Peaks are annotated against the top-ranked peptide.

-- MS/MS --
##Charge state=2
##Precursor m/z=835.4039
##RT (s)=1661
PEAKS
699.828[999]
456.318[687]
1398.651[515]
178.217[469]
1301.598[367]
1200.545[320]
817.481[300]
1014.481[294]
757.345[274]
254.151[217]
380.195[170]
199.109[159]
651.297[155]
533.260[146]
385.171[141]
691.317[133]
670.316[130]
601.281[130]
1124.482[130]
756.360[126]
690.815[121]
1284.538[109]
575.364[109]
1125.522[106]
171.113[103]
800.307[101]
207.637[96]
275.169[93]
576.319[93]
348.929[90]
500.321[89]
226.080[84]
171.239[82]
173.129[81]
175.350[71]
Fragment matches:
275.17,y2
533.26,y4
670.32,y5
757.35,y6
1014.48,y9
1200.55,y11
1301.60,y12
651.30,y12 2+
1398.65,y13
699.83,y13 2+
756.36,y14 2+
1125.52,y10-H2O
690.82,y13-H2O 2+
691.32,y13-NH3 2+
254.15,b3-H2O
171.11,int PT-CO
199.11,int PT
385.17,int PTGE
Proposed peptide: ASLPTGEGSISHEEQK, confident
Formula: C69H112N20O28
Backbone bonds with an ion: 9 of 15
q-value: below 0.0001
Protein match: MICOS complex subunit MIC25 (CHCHD6, Q9BRQ6)
Observed mass: 1668.793 Da
Residues whose order the peaks leave open: A1-S2, G6-E7, G8-I10, Q15-K16

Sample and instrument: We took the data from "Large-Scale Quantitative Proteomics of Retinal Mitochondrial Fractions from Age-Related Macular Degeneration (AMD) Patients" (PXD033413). The origin of the sample is Homo sapiens. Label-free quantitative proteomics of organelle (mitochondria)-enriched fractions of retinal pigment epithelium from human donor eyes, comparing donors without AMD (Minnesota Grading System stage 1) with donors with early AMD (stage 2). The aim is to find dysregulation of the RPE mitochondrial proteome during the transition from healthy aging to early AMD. Sample details: material: retinal pigment epithelium, organelle-enriched fraction; clinical group: no AMD (Minnesota Grading System stage 1). Digested with trypsin. Source instrument: Orbitrap Fusion Lumos.